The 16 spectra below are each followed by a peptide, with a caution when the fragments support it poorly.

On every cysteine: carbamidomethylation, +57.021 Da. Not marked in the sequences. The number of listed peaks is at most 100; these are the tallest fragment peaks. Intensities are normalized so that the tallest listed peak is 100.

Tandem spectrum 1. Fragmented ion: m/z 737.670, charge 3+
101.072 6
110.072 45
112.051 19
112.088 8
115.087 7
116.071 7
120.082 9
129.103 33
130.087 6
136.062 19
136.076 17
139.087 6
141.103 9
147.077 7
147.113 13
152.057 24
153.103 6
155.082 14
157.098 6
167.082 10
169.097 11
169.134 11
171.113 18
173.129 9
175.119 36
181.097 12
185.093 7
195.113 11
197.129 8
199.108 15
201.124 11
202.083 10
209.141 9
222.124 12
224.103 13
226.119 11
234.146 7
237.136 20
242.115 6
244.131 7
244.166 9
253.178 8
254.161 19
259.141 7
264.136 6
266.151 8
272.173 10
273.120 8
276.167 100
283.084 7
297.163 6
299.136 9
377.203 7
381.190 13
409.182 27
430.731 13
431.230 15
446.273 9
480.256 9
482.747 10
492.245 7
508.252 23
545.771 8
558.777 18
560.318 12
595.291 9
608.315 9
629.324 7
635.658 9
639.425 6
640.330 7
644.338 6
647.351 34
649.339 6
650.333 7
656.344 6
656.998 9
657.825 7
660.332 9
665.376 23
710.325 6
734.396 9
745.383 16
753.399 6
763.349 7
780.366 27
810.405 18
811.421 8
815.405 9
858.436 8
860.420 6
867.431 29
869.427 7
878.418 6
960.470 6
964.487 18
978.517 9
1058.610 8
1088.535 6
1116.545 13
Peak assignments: no assignments
Candidate peptides: not identified

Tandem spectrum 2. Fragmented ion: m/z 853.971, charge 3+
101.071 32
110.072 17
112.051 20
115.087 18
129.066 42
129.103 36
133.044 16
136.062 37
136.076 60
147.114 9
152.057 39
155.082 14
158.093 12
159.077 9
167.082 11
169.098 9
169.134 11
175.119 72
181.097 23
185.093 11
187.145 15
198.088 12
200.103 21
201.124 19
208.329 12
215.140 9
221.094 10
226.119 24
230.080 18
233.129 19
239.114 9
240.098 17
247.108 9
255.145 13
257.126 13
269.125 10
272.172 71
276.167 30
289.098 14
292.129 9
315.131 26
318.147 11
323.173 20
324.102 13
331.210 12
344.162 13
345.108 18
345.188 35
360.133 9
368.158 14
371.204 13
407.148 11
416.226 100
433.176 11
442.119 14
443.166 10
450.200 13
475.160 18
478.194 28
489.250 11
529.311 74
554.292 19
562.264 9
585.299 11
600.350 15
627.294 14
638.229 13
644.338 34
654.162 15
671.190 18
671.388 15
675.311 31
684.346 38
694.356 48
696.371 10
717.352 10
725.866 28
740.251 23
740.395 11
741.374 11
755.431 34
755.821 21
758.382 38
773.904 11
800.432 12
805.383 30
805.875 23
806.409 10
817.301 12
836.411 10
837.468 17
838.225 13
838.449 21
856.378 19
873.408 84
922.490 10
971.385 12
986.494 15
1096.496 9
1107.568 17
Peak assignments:
- 101.071: a2
- 129.066: b2
- 133.044: imm. C(cam)
- 136.076: imm. Y
- 158.093: y1-NH3
- 175.119: y1
- 200.103: b3
- 276.167: y2
- 315.131: b4
- 345.108: DND internal
- 345.188: y3-H3PO4
- 416.226: y4-H3PO4
- 443.166: y3
- 450.200: a5
- 478.194: b5
- 529.311: y5-H3PO4
- 627.294: y5
- 638.229: b6
- 644.338: y6-H3PO4
- 758.382: y7-H3PO4
- 873.408: y8-H3PO4
- 971.385: y8
- 986.494: y9-H3PO4
Candidate peptides:
1. GAADYCPS(ph)DNDNDIDNDLAS(ph)TR at M+1 - likely, 80%
2. GAADYCPS(ph)DN(deam)DNDIDNDLAS(ph)TR - unlikely, 10%
3. GAADYCPS(ph)DNDN(deam)DIDNDLAS(ph)TR - unlikely, 5%
The 1 Da shift has two readings: isotope or deamidation.

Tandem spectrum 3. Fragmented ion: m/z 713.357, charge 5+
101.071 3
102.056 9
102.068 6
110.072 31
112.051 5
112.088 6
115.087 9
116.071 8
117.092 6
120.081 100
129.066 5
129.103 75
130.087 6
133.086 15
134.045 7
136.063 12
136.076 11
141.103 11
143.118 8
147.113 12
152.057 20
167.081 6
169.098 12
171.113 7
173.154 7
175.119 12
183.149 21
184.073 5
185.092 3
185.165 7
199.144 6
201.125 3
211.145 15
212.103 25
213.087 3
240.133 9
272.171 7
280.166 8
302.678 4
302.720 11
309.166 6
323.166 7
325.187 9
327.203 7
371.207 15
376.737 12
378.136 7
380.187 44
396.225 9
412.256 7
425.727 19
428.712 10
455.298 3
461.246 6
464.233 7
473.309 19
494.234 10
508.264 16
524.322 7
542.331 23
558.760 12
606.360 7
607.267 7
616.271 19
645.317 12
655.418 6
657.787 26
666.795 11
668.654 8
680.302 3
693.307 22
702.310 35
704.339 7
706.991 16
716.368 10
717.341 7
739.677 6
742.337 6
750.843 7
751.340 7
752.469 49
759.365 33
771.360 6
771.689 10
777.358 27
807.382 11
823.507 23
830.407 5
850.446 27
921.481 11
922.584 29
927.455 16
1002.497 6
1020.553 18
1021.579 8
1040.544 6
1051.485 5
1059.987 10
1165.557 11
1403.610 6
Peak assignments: no assignments
Candidate peptides: unassigned

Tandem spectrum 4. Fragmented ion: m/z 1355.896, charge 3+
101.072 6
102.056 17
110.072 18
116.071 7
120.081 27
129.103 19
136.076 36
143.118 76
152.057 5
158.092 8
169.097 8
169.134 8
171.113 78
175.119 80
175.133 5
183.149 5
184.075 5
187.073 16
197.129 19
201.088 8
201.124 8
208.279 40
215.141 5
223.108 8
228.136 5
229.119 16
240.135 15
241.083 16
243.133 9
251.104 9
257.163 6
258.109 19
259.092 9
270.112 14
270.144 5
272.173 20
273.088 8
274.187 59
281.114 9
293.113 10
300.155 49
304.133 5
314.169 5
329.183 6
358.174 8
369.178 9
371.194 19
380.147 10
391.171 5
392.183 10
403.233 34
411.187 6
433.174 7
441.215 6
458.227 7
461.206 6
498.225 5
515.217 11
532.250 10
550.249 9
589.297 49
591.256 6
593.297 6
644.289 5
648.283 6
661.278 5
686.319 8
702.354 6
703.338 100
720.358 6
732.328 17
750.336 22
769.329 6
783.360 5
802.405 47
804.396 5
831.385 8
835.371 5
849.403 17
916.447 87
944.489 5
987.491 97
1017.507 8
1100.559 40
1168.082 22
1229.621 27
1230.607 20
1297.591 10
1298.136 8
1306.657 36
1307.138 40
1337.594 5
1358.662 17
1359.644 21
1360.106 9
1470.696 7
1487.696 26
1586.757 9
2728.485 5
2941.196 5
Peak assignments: no assignments
Candidate peptides: no peptide assigned

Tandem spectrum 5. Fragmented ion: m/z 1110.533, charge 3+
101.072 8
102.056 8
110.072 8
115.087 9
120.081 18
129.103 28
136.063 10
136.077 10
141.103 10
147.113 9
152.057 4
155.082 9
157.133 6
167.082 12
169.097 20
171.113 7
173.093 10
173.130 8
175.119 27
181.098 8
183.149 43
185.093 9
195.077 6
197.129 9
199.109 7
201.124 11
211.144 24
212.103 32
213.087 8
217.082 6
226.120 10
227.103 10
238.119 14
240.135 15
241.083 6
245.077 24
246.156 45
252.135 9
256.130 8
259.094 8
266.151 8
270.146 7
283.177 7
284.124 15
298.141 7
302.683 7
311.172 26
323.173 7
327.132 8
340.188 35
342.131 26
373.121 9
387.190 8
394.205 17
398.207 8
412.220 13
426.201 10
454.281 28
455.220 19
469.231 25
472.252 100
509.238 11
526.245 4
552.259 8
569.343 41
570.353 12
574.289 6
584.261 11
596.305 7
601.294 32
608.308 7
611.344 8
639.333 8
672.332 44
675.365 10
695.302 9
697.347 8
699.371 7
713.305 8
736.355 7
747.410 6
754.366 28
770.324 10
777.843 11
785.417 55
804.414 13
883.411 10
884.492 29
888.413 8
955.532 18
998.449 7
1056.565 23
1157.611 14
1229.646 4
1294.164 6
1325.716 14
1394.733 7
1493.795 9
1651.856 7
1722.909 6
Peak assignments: no assignments
Candidate peptides: no reliable match

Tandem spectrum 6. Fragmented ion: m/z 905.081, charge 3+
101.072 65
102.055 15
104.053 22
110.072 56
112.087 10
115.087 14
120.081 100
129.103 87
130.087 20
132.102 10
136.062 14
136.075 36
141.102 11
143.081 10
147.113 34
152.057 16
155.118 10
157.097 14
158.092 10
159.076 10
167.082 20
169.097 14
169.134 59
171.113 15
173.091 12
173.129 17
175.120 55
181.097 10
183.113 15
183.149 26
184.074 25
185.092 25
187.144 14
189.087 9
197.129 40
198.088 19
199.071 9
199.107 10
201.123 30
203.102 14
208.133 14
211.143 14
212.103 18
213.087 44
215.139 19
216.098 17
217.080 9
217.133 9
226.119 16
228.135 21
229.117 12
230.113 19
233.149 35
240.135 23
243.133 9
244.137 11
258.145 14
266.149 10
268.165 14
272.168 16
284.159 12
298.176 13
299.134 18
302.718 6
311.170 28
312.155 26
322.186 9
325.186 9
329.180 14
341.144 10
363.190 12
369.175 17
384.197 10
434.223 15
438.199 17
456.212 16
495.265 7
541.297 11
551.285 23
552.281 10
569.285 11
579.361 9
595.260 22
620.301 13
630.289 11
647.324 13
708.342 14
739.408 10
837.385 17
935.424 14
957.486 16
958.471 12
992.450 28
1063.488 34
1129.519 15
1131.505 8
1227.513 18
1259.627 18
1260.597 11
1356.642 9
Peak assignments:
- 102.055: imm. E
- 104.053: imm. M
- 112.087: imm. R-NH3
- 129.103: y1-H2O
- 130.087: y1-NH3
- 147.113: y1
- 173.091: y3-H2O^2
- 226.119: AGP internal
- 228.135: VAG internal
- 244.137: b2
- 258.145: y2-H2O
- 268.165: PVA internal
- 311.170: NPV internal
- 325.186: LNP internal
- 363.190: y3
- 384.197: b4-H3PO4
- 434.223: y4
- 595.260: b5
- 620.301: y5
- 708.342: b6
- 739.408: b7-H3PO4
- 837.385: b7
- 935.424: y8
- 957.486: b9-H3PO4
- 992.450: y9
- 1063.488: y10
- 1129.519: b11-H3PO4
- 1131.505: b21-H2O^2
- 1227.513: b11
- 1259.627: y12
- 1356.642: b13-H3PO4
Candidate peptides:
1. RSS(ph)AILESMGDLNPVAGPSMWASEK - likely, 75%
2. RS(ph)SAILESMGDLNPVAGPSMWASEK - unlikely, 25%
The site of the modification is ambiguous.

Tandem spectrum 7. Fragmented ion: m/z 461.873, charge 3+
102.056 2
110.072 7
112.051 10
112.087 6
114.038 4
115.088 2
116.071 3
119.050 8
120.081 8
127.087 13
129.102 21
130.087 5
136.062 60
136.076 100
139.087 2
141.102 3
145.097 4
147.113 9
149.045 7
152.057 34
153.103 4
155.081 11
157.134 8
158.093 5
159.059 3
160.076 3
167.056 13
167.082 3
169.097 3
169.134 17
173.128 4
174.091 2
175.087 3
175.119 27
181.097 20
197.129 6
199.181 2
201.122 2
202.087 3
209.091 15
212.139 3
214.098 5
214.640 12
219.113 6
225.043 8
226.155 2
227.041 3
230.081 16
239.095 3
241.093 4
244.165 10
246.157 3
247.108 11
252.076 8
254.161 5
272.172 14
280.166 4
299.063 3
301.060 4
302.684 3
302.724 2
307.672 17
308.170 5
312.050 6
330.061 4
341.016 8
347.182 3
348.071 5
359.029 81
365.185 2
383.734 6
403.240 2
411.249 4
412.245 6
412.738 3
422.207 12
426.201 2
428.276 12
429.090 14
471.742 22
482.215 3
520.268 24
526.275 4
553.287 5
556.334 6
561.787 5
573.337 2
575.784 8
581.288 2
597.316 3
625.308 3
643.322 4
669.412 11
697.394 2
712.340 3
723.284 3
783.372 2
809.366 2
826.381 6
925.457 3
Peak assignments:
- 112.087: imm. R-NH3
- 136.076: imm. Y
- 158.093: y1-NH3
- 175.119: y1
- 214.640: y3^2
- 247.108: b2-H3PO4
- 254.161: y2-H2O
- 272.172: y2
- 307.672: y5^2
- 308.170: y5^2 M+1
- 347.182: y9^3
- 365.185: y6^2
- 411.249: y3-NH3
- 422.207: y7^2
- 426.201: PVND internal
- 428.276: y3
- 471.742: y8^2
- 520.268: y9^2
- 526.275: y4-NH3
- 561.787: y10-H3PO4^2
- 597.316: y5-NH3
- 712.340: y6-NH3
- 826.381: y7-NH3
- 925.457: y8-NH3
Candidate peptides:
1. YT(ph)PVNDADRPR - confident, 99%

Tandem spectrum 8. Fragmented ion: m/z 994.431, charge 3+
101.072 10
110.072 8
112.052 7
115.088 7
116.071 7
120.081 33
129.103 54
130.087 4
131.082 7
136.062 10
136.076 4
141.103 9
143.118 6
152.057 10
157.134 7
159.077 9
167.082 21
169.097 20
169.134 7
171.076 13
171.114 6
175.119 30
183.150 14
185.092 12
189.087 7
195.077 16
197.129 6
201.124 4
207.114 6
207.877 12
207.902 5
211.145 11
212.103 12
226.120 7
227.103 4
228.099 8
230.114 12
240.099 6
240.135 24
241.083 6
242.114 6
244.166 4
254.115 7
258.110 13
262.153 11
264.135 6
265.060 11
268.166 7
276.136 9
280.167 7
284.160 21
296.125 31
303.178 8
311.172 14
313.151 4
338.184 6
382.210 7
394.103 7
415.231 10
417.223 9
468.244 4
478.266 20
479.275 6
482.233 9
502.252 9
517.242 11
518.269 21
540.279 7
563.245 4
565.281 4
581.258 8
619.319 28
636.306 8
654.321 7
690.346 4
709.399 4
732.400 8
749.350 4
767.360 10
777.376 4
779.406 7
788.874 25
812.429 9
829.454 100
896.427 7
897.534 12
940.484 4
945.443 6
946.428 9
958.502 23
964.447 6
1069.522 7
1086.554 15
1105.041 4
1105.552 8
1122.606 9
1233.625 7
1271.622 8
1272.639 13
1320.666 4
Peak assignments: no assignments
Candidate peptides: unknown

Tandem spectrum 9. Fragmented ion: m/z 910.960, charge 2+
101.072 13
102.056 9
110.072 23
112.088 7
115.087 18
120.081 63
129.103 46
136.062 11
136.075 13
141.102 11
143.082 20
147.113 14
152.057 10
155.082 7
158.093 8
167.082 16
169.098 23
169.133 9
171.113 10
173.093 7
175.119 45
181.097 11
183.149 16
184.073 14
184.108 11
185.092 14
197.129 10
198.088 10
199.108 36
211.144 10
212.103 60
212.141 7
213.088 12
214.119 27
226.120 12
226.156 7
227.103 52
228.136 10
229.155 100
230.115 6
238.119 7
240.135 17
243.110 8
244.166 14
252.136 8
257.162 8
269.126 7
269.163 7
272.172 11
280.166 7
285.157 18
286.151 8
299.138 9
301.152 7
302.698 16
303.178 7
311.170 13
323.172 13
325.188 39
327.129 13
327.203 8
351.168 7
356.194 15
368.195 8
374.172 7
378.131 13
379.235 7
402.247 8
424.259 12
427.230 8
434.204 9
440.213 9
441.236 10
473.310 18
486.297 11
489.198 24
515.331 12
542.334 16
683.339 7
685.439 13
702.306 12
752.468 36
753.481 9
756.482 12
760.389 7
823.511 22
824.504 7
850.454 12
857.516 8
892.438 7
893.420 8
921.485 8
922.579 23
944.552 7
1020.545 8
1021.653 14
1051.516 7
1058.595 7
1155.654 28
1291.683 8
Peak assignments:
- 120.081: imm. F
- 129.103: y1-H2O
- 147.113: y1
- 378.131: b3
- 473.310: y4
- 542.334: y5-H3PO4
- 702.306: b6
- 752.468: y7-H3PO4
- 753.481: y7-H3PO4 M+1
- 823.511: y8-H3PO4
- 824.504: y8-H3PO4 M+1
- 850.454: y7
- 921.485: y8
- 922.579: y9-H3PO4
- 1020.545: y9
- 1021.653: y10-H3PO4
- 1051.516: b10-NH3
Candidate peptides:
1. FDDPNLVVAPLS(ph)PTKK - confident, 98%

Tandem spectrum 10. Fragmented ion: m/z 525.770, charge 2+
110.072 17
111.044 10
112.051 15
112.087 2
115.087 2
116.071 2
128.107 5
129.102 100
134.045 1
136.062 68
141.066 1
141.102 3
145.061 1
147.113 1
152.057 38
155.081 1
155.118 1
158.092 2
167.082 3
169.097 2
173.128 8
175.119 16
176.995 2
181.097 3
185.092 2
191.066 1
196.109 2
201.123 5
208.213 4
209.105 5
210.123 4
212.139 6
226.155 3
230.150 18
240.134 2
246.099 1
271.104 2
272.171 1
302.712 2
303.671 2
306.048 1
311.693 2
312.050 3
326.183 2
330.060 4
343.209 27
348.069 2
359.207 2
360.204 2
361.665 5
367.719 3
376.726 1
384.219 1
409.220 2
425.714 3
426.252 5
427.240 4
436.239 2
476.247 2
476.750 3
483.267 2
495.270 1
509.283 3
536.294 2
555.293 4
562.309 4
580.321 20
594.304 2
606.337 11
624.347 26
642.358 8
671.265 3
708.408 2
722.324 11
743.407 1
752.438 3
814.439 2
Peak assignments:
- 112.087: imm. R-NH3
- 158.092: y1-NH3
- 173.128: a2
- 175.119: y1
- 201.123: b2
- 326.183: y3-NH3
- 343.209: y3
- 361.665: y6^2
- 376.726: y7-H3PO4^2
- 425.714: y7^2
- 624.347: y6-H3PO4
- 722.324: y6
- 752.438: y7-H3PO4
Candidate peptides:
1. VTKPTT(ph)PAR - probable, 85%
2. VTKPT(ph)TPAR - unlikely, 10%
The site of the modification is ambiguous.

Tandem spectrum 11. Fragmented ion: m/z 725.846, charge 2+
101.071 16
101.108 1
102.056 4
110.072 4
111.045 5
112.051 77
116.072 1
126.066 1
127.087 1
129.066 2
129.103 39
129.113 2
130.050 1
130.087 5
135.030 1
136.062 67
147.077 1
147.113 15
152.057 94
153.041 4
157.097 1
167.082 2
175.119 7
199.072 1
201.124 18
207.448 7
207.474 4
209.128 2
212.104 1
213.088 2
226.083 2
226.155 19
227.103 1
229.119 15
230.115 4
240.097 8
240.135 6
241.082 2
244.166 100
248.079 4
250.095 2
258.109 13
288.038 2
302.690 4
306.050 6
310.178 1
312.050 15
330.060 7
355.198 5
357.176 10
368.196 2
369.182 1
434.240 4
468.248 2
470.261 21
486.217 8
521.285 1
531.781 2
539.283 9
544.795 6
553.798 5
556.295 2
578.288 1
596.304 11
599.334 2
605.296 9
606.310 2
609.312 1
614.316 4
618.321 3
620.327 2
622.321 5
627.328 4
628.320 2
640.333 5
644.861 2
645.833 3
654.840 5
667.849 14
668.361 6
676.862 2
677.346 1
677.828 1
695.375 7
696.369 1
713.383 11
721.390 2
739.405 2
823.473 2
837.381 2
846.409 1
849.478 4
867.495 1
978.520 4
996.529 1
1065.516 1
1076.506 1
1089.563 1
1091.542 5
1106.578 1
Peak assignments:
- 101.071: imm. Q
- 101.108: imm. K
- 102.056: imm. E
- 129.103: y1-H2O
- 130.087: y1-NH3
- 147.113: y1
- 201.124: a2
- 226.155: y2-H2O
- 229.119: b2
- 244.166: y2
- 355.198: y3-H2O
- 357.176: b3
- 470.261: y4
- 486.217: b4
- 539.283: y5-H3PO4
- 596.304: b5-H2O
- 614.316: b5
- 627.328: y11-H3PO4^2
- 640.333: y6-H3PO4
- 676.862: prec-H3PO4^2
- 695.375: b6-H2O
- 696.369: b6-H2O M+1
- 713.383: b6
- 739.405: y7-H3PO4
- 837.381: y7
- 867.495: y8-H3PO4
- 996.529: y9-H3PO4
- 1076.506: y9-H2O
Candidate peptides:
1. VEQEKVTS(ph)PEPK - probable, 90%
2. VEQEKVT(ph)SPEPK - unlikely, 10%
The site of the modification is ambiguous.

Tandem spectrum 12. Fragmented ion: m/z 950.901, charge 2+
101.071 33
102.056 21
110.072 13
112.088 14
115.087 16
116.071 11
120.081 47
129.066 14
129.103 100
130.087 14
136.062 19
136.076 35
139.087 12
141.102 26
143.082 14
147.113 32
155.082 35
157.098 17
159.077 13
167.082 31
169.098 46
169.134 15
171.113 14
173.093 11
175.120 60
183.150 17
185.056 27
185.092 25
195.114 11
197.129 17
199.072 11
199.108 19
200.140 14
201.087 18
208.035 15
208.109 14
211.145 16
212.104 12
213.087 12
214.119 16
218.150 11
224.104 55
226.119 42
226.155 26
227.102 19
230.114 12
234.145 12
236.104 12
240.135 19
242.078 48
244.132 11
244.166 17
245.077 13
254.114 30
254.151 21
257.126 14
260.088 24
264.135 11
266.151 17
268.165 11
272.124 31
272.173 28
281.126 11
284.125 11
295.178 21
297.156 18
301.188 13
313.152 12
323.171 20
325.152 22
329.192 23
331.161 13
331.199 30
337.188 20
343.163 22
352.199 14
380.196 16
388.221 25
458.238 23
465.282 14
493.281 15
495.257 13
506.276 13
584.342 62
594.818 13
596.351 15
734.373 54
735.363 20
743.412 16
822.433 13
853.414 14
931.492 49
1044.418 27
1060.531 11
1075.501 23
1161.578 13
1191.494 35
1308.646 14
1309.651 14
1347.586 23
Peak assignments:
- 102.056: a1
- 112.088: imm. R-NH3
- 120.081: imm. F
- 173.093: a2
- 175.120: y1
- 201.087: b2
- 214.119: AAA internal
- 244.132: a3
- 254.114: b3-H2O
- 272.124: b3
- 272.173: y2
- 284.125: EGP internal
- 325.152: b4-H2O
- 329.192: y3
- 343.163: b4
- 458.238: y4
- 495.257: b6-H2O
- 1044.418: y10-H3PO4
- 1191.494: y11-H3PO4
- 1347.586: y13-H3PO4
Candidate peptides:
1. EAAALGVFGSES(ph)EDEGPR - possible, 50%
2. EAAALGVFGS(ph)ESEDEGPR - possible, 50%
The site of the modification is ambiguous.

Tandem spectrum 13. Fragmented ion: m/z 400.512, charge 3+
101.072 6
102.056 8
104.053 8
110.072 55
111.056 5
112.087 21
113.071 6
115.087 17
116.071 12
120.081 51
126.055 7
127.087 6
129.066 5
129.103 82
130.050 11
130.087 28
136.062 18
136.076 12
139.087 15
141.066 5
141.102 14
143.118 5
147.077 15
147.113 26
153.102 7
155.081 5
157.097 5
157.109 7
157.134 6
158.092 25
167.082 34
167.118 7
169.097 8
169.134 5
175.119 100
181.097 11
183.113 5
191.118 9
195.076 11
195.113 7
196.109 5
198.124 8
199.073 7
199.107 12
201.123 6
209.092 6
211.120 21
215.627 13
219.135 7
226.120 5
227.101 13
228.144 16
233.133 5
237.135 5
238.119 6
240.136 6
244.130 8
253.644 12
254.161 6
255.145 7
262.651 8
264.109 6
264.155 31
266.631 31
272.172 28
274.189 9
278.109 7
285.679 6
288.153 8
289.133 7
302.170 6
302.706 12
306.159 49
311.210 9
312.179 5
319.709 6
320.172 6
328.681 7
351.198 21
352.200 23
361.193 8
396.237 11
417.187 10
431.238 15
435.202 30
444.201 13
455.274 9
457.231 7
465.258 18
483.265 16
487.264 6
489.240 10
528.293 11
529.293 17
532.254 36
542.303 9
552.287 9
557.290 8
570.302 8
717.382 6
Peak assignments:
- 102.056: imm. E
- 104.053: imm. M
- 112.087: imm. R-NH3
- 157.109: y1-H2O
- 158.092: y1-NH3
- 175.119: y1
- 211.120: b2-NH3
- 228.144: b2
- 266.631: y4^2
- 288.153: y2-H2O
- 289.133: y2-NH3
- 306.159: y2
- 396.237: b4-H3PO4
- 417.187: y3-H2O
- 435.202: y3
- 483.265: b5-H3PO4
- 532.254: y4
- 570.302: b6-H3PO4
Candidate peptides:
1. ARVS(ph)SSPEMR - possible, 45%
2. ARVSSS(ph)PEMR - unlikely, 35%
3. ARVSS(ph)SPEMR - unlikely, 20%
The site of the modification is ambiguous.

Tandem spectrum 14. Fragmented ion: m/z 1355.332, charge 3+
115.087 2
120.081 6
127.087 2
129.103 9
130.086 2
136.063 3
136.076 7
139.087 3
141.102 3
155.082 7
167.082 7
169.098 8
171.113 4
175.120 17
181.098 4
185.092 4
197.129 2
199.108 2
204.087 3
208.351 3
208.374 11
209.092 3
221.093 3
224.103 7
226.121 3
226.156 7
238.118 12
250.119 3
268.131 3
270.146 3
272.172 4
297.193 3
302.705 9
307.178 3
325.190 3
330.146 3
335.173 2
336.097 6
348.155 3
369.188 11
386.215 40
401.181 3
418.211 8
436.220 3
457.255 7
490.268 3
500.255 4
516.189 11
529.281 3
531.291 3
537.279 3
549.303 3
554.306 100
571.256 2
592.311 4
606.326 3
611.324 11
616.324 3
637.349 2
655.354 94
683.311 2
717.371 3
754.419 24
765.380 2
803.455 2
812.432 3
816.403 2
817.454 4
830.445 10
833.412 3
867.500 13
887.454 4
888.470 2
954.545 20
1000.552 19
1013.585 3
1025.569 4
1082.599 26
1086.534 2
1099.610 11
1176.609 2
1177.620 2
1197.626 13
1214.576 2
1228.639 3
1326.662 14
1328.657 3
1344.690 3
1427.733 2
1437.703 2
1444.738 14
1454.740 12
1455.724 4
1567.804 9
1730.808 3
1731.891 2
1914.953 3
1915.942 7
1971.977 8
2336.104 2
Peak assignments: no assignments
Candidate peptides: unknown

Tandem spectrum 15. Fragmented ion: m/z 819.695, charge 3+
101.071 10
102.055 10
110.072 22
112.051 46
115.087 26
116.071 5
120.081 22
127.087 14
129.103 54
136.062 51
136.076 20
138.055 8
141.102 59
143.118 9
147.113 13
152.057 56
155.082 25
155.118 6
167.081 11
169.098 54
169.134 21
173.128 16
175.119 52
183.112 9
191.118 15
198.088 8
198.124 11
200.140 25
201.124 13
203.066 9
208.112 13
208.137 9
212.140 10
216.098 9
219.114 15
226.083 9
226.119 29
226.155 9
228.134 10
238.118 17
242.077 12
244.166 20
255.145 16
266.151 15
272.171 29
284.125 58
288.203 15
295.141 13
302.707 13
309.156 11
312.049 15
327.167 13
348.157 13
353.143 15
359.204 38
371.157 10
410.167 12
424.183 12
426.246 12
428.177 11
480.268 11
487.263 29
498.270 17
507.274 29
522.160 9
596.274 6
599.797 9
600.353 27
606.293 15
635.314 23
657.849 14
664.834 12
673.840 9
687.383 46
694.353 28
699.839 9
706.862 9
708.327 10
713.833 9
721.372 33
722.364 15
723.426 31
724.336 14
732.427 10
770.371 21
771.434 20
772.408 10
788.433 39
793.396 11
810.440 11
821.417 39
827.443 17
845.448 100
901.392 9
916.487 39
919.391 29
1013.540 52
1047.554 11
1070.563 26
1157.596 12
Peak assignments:
- 101.071: imm. Q
- 102.055: imm. E
- 175.119: y1
- 198.124: b2-H3PO4
- 226.119: GPA internal
- 255.145: y2-NH3
- 272.171: y2
- 284.125: PAD internal
- 327.167: PAGT internal
- 359.204: y3
- 371.157: PADS internal
- 428.177: PADSG internal
- 487.263: y4
- 498.270: y10-H2O^2
- 507.274: y10^2
- 600.353: y5
- 687.383: y6
- 788.433: y7
- 827.443: y8-H2O
- 845.448: y8
- 916.487: y9
- 919.391: b8-H3PO4
- 1013.540: y10
- 1070.563: y11
- 1157.596: y12
Candidate peptides:
1. KS(ph)PSQES(ph)LPADSGPAGTSLQSPR - possible, 55%
2. KS(ph)PS(ph)QESLPADSGPAGTSLQSPR - unlikely, 20%
3. KSPS(ph)QES(ph)LPADSGPAGTSLQSPR - unlikely, 15%
The site of the modification is ambiguous.

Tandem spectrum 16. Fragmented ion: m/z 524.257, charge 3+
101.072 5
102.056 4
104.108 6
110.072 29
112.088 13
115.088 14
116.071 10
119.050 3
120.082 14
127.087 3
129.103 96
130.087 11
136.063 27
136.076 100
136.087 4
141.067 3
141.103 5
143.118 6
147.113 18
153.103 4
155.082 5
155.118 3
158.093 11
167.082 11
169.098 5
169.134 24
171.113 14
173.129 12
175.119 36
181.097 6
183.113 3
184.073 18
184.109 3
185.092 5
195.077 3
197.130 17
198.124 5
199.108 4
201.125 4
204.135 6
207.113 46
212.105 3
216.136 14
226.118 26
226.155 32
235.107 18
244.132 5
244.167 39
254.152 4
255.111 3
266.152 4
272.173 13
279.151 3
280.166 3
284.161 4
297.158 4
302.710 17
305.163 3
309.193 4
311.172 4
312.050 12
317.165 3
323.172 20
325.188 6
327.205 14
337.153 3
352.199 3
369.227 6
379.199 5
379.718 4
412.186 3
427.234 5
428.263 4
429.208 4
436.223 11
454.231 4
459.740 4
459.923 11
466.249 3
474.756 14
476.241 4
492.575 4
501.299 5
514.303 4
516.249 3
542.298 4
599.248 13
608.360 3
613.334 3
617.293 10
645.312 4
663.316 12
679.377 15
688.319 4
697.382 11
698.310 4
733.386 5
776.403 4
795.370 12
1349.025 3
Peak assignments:
- 129.103: y1-H2O
- 130.087: y1-NH3
- 136.076: imm. Y
- 147.113: y1
- 207.113: a2
- 226.155: y2-H2O
- 235.107: b2
- 244.167: y2
- 266.152: PVS-H2O internal
- 284.161: PVS internal
- 325.188: NIP internal
- 327.205: y3-H3PO4
- 429.208: ADKN internal
- 599.248: y5
- 645.312: b6-H2O
- 663.316: b6
- 697.382: y7-H3PO4
- 698.310: y6
- 776.403: b7
- 795.370: y7
Candidate peptides:
1. YAADKNIPVSST(ph)PK - likely, 75%
2. YAADKNIPVS(ph)STPK - unlikely, 15%
3. YAADKNIPVSS(ph)TPK - unlikely, 10%
The site of the modification is ambiguous.

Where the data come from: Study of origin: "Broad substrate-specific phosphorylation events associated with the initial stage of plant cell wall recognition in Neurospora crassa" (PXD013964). Sample: Neurospora crassa. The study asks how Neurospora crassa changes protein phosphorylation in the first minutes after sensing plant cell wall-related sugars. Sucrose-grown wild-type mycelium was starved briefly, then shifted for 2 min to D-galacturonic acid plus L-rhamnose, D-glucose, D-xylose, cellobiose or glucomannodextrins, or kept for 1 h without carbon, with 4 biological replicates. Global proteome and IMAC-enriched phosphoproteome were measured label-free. Source instrument: Q Exactive.